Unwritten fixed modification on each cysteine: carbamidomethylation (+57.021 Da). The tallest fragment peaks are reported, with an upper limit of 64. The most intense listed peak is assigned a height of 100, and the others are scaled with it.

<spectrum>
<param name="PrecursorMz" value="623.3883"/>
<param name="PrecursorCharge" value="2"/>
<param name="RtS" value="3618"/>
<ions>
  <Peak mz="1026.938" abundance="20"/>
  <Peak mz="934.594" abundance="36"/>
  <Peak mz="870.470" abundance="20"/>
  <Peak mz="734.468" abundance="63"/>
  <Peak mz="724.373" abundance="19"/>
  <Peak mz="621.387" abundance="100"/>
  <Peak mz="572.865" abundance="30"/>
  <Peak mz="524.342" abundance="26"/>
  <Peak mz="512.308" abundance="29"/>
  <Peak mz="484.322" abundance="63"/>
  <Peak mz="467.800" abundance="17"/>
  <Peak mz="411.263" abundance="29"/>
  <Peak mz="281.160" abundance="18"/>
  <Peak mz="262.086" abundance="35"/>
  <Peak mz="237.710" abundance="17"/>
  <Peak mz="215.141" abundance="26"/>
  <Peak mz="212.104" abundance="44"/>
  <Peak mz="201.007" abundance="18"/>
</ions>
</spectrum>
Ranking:
* TPLK[+72.0211]IHPLVR, fairly confident, 90%
Mods: lactylation on K4; Elemental formula: C58H100N16O14; Precursor mass error: +1.2 ppm; Matched intensity: 64%; Cleavages seen: 6 of 9; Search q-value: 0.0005; Protein's organism: Homo sapiens; Precursor neutral mass: 1244.762 Da; Stretches of unproven order: P7-R10
What each peak is: 411.263 (int. PLK[+72.0211]) | 467.800 (y7 2+) | 484.322 (y4) | 512.308 (b4) | 524.342 (y8 2+) | 572.865 (y9 2+) | 621.387 (y5) | 734.468 (y6) | 934.594 (y7)

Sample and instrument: Species of origin: Homo sapiens. Sample details: strain: HepG2; material: cells; health: hepatoblastoma; genotype: SIRT1 knockout; extract: lysine lactylation peptide enrichment (pan anti-Kla). Digestion of the proteins employed trypsin. Mass spectrometer Q Exactive HF, fragmentation HCD.